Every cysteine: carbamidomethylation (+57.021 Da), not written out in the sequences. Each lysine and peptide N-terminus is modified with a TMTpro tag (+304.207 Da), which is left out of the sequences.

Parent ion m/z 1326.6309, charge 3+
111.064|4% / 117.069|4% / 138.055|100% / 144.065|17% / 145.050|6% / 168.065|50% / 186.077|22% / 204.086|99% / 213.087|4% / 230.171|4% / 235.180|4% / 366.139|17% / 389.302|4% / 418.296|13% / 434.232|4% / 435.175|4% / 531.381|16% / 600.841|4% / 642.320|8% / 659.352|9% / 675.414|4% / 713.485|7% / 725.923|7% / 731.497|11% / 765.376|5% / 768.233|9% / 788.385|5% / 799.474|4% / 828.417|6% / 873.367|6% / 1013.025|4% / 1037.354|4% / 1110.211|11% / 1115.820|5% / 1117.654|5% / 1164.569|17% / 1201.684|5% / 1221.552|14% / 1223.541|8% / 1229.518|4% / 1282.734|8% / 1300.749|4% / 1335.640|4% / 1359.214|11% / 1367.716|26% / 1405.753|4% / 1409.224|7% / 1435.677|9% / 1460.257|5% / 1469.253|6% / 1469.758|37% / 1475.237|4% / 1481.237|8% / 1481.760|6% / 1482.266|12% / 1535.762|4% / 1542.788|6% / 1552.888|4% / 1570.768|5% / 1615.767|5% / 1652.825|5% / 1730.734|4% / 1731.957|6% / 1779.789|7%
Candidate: IIISPEENVTLTCTAENQLER, glycosylated (about 1241 Da of glycan, composition uncertain), taking the precursor as the M+2 isotope peak
Confidence in the match: very likely, 90%
Identified fragments:
mz,ion
138.055,ox HexNAc fragment
144.065,ox HexNAc fragment
168.065,ox HexNAc-2H2O
186.077,ox HexNAc-H2O
204.086,ox HexNAc
366.139,ox HexHexNAc
418.296,b1
531.381,b2
642.320,y5-NH3
659.352,y5
713.485,b4-H2O
731.497,b4
788.385,y6
1221.552,y10
1282.734,b9-NH3
1367.716,Y0++
1435.677,y12
1469.253,Y1++
1570.768,Y2++

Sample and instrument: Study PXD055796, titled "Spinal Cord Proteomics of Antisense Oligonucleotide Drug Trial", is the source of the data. The sample is from Homo sapiens. The sample: run type: fraction series; material: spinal cord tissue; extract: high-pH reversed-phase peptide fraction; fraction: 62. Digestion: trypsin. Instrument: Orbitrap Astral (fragmentation by HCD).